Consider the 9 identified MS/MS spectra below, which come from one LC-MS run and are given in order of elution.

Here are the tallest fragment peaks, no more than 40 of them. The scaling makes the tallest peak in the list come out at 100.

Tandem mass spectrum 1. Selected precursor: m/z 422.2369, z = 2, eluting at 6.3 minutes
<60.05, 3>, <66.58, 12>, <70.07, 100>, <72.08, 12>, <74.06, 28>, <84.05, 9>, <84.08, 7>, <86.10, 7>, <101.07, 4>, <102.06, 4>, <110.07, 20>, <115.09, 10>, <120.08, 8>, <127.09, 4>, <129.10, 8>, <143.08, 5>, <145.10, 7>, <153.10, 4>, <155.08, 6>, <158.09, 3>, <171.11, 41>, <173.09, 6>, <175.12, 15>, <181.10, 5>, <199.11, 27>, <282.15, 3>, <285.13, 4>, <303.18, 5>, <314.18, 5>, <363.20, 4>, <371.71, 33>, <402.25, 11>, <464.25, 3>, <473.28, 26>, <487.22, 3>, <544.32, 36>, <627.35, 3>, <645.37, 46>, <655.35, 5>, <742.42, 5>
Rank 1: TPTAAVQR
Confidence: almost certain
Calculated mass: 842.4610 Da; Error: -2.1 ppm; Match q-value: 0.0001; Order taken from the database: none
Ion assignments: {"70.07": "immonium P", "72.08": "immonium V", "74.06": "a1", "84.05": "immonium Q-NH3", "101.07": "immonium Q", "115.09": "AA-CO internal", "143.08": "AA internal", "145.10": "TA-CO internal", "155.08": "TA-H2O internal", "158.09": "y1-NH3", "171.11": "a2", "173.09": "TA internal", "175.12": "y1", "181.10": "b2-H2O", "199.11": "b2", "282.15": "b3-H2O", "303.18": "y2", "314.18": "y6-H2O^2+", "363.20": "y7-NH3^2+", "371.71": "y7^2+", "402.25": "y3", "473.28": "y4", "544.32": "y5", "627.35": "y6-H2O", "645.37": "y6", "742.42": "y7"}

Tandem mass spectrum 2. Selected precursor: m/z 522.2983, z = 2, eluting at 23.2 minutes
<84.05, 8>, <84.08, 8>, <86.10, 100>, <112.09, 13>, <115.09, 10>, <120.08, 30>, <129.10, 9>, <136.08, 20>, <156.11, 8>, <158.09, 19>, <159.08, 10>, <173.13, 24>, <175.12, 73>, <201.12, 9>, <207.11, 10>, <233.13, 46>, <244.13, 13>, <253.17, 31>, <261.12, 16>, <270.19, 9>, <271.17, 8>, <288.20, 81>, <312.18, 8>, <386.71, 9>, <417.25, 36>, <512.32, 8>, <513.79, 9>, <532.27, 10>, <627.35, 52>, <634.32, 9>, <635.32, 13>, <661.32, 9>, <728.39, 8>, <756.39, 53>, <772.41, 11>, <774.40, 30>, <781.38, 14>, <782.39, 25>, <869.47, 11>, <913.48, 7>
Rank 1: IRLEDELR
Confidence: almost certain
Calculated mass: 1042.5771 Da; Error: +4.7 ppm; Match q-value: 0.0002; Order taken from the database: I1-R2
Ion assignments: {"84.05": "immonium E-H2O", "86.10": "immonium L/I", "112.09": "immonium R-NH3", "158.09": "y1-NH3", "175.12": "y1", "253.17": "b2-NH3", "270.19": "b2", "271.17": "y2-NH3", "288.20": "y2", "417.25": "y3", "512.32": "b4", "532.27": "y4", "627.35": "b5", "661.32": "y5", "728.39": "a6", "756.39": "b6", "774.40": "y6", "869.47": "b7", "913.48": "y7-NH3"}

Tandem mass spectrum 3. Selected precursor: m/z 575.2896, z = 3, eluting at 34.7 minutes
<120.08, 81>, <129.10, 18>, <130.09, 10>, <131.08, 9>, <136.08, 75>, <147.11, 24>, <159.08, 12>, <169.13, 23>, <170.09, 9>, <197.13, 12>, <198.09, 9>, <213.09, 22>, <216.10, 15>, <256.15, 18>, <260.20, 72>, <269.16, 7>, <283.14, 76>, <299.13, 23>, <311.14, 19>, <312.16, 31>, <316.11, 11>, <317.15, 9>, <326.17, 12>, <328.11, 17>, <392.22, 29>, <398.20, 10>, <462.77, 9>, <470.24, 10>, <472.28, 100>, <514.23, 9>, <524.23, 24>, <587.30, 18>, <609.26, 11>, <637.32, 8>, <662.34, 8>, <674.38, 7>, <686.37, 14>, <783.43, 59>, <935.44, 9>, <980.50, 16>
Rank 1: FYTGGTVGGTPVDPDIK
Confidence: highly likely
Calculated mass: 1722.8465 Da; Error: +0.3 ppm; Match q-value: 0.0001; Order taken from the database: F1-Y2, T3-T10, P14-D15
Ion assignments: {"120.08": "immonium F", "129.10": "y1-H2O", "130.09": "y1-NH3", "131.08": "TG-CO internal", "136.08": "immonium Y", "147.11": "y1", "159.08": "TG internal", "169.13": "PV-CO internal", "197.13": "PV internal", "198.09": "TGG-H2O internal", "213.09": "DP internal", "216.10": "TGG internal", "260.20": "y2", "283.14": "a2", "311.14": "b2", "312.16": "PVD internal", "317.15": "TGGT internal", "326.17": "PDI internal", "328.11": "DPD internal", "392.22": "y7^2+", "472.28": "y4", "524.23": "PVDPD internal", "587.30": "y5", "637.32": "PVDPDI internal", "686.37": "y6", "783.43": "y7", "980.50": "y10-H2O"}

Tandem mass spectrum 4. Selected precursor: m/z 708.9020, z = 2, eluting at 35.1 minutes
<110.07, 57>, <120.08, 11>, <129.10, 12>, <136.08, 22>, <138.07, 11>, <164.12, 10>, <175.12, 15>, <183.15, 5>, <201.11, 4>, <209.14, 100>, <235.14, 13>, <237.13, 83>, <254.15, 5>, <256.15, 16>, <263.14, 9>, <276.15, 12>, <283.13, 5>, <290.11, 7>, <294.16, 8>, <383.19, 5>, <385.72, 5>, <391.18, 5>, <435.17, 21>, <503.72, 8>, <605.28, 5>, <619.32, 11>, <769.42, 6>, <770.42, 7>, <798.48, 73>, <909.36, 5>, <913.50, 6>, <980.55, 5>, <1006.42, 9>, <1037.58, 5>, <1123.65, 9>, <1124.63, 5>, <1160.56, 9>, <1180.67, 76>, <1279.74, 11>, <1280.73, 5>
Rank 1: HVGPIDPQTLALR
Confidence: almost certain
Calculated mass: 1415.7885 Da; Error: +0.7 ppm; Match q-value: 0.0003; Order taken from the database: P4-I5, P7-L12
Ion assignments: {"110.07": "immonium H", "175.12": "y1", "209.14": "a2", "237.13": "b2", "254.15": "VGP internal", "276.15": "b3-H2O", "294.16": "b3", "383.19": "GPID internal", "619.32": "b6", "798.48": "y7", "913.50": "y8", "1123.65": "y10", "1180.67": "y11", "1279.74": "y12"}

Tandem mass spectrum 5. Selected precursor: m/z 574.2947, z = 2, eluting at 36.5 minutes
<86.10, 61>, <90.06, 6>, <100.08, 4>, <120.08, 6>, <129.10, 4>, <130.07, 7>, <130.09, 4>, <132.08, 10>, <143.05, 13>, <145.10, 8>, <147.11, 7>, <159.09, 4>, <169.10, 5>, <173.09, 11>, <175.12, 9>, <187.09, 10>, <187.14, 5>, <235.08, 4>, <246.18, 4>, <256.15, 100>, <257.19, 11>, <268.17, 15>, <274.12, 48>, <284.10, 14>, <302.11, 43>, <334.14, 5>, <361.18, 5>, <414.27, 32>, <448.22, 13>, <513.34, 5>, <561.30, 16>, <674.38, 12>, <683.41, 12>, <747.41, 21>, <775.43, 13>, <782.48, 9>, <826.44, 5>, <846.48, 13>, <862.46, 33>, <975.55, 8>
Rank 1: DWVSM(ox)VPAVK
Confidence: almost certain
Calculated mass: 1146.5743 Da; Error: +0.4 ppm; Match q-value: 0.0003; Order taken from the database: D1-W2, S4-M5, P7-A8
Ion assignments: {"129.10": "y1-H2O", "130.09": "y1-NH3", "147.11": "y1", "159.09": "immonium W", "246.18": "y2", "268.17": "VPA internal", "274.12": "a2", "284.10": "b2-H2O", "302.11": "b2", "334.14": "VSM(ox) internal", "414.27": "y4", "513.34": "y5", "683.41": "y7-CH4SO", "747.41": "y7", "782.48": "y8-CH4SO", "846.48": "y8"}
Probably co-isolated: ATISTLLSGER (2+), giving b2 173.09, y1 175.12, y3 361.18, y4 448.22, y5 561.30, y6 674.38, y7 775.43, y8 862.46, y9 975.55

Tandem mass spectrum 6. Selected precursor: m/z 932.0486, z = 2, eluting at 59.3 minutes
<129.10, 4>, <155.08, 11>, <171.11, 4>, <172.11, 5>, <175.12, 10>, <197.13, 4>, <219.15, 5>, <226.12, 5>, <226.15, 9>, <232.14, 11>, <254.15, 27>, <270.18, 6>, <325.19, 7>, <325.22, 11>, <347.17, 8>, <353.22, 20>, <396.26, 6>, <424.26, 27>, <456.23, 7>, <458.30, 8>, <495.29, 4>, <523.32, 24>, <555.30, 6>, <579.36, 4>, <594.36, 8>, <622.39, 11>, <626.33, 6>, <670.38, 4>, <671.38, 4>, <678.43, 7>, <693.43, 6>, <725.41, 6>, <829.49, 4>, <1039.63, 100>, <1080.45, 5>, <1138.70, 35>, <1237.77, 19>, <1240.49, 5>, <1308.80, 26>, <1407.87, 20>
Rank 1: AMPGVVAVVPLGTGVAVVAR
Confidence: highly likely
Calculated mass: 1862.0812 Da; Error: +0.8 ppm; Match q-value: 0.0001; Order taken from the database: A1-V5, P10-L11, G12-A19
Ion assignments: {"155.08": "PG internal", "171.11": "VA internal", "175.12": "y1", "197.13": "VP internal", "254.15": "PGV internal", "270.18": "VVA internal", "353.22": "PGVV internal", "424.26": "PGVVA internal", "456.23": "b5", "523.32": "PGVVAV internal", "555.30": "b6", "626.33": "b7", "725.41": "b8", "829.49": "y9", "1039.63": "y11", "1138.70": "y12", "1237.77": "y13", "1308.80": "y14", "1407.87": "y15"}

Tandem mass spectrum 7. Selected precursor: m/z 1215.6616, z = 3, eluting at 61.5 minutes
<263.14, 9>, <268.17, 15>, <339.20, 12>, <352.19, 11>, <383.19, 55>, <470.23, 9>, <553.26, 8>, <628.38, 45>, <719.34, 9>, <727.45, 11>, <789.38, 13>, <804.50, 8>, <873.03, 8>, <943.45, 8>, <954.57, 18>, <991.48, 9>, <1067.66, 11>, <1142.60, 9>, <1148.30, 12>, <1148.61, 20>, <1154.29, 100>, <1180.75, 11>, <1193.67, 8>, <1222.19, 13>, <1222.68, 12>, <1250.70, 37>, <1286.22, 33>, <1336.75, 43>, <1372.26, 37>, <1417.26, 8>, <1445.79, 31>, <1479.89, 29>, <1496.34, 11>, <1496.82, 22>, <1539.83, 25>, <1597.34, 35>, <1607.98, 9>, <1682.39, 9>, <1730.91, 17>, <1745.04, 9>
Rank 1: ALPGIDSTFATAGGGVQEEVHKGELLINLVPLKDR
Confidence: almost certain
Calculated mass: 3643.9574 Da; Error: +1.5 ppm; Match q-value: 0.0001; Order taken from the database: A1-L2, G15-V20, G23-L25, N28-L29, P31-R35
Ion assignments: {"268.17": "LPG internal", "339.20": "b4", "383.19": "PGID internal", "470.23": "PGIDS internal", "628.38": "y5", "727.45": "y6", "804.50": "y14^2+", "873.03": "y15^2+", "954.57": "y8", "1067.66": "y9", "1154.29": "y33^3+", "1180.75": "y10", "1193.67": "y21^2+", "1222.19": "y22^2+", "1250.70": "y23^2+", "1286.22": "y24^2+", "1336.75": "y25^2+", "1372.26": "y26^2+", "1445.79": "y27^2+", "1479.89": "y13", "1496.34": "y28^2+", "1539.83": "y29^2+", "1597.34": "y30^2+", "1607.98": "y14", "1682.39": "y32^2+", "1730.91": "y33^2+", "1745.04": "y15"}

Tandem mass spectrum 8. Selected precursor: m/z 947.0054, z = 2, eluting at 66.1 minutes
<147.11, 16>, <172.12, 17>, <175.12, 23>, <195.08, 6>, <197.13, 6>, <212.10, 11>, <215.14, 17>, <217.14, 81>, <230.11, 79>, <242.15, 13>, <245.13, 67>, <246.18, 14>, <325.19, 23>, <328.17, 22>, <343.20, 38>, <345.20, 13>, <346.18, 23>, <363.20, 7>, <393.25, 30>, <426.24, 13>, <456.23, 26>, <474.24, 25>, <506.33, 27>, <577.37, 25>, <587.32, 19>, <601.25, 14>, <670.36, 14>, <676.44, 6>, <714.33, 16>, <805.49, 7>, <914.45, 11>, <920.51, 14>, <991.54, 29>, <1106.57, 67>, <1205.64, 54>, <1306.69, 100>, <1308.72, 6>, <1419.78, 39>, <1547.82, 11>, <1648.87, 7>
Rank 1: MLTQLTVDADEVALFVK
Confidence: almost certain
Calculated mass: 1891.9965 Da; Error: -0.1 ppm; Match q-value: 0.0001; Order taken from the database: M1-L2
Ion assignments: {"147.11": "y1", "197.13": "LT-H2O internal", "212.10": "TQ-H2O internal", "215.14": "LT internal", "217.14": "a2", "230.11": "TQ internal", "242.15": "QL internal", "245.13": "b2", "246.18": "y2", "325.19": "LTQ-H2O internal", "328.17": "b3-H2O", "343.20": "LTQ internal", "346.18": "b3", "393.25": "y3", "456.23": "b4-H2O", "474.24": "b4", "506.33": "y4", "577.37": "y5", "587.32": "b5", "670.36": "b6-H2O", "676.44": "y6", "805.49": "y7", "920.51": "y8", "991.54": "y9", "1106.57": "y10", "1205.64": "y11", "1306.69": "y12", "1419.78": "y13", "1547.82": "y14", "1648.87": "y15"}

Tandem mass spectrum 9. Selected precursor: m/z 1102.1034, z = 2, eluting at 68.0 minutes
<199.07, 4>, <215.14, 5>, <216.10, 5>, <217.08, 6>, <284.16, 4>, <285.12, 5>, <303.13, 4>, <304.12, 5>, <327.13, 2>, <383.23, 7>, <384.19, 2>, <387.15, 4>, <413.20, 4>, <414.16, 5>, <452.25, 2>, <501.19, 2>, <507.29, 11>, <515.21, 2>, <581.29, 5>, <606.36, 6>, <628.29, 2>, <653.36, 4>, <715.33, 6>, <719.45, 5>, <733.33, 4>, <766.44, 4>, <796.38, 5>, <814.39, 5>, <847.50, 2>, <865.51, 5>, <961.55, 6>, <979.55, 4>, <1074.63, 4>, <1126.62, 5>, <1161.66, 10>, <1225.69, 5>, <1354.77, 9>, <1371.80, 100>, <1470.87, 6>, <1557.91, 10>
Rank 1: LTSESQSVPLSLNQLVNFVK
Confidence: almost certain
Calculated mass: 2202.1896 Da; Error: +1.2 ppm; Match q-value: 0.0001; Order taken from the database: L1-T2, S3-Q6, P9-L10, N17-K20
Ion assignments: {"199.07": "SE-H2O internal", "215.14": "b2", "216.10": "SQ internal", "217.08": "SE internal", "284.16": "b3-H2O", "285.12": "SQS-H2O internal", "303.13": "SQS internal", "304.12": "SES internal", "413.20": "b4-H2O", "507.29": "y4", "606.36": "y5", "628.29": "b6-H2O", "715.33": "b7-H2O", "719.45": "y6", "733.33": "b7", "814.39": "b8-H2O", "847.50": "y7", "961.55": "y8", "1074.63": "y9", "1161.66": "y10", "1354.77": "y12-NH3", "1371.80": "y12", "1470.87": "y13", "1557.91": "y14"}

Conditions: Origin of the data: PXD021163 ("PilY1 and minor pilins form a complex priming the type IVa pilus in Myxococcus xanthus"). Organism of origin: Myxococcus xanthus DK 1622. Sample details: strain: DK1622 derivative. Proteins were proteolysed with trypsin. What were the spectra measured on? Q Exactive.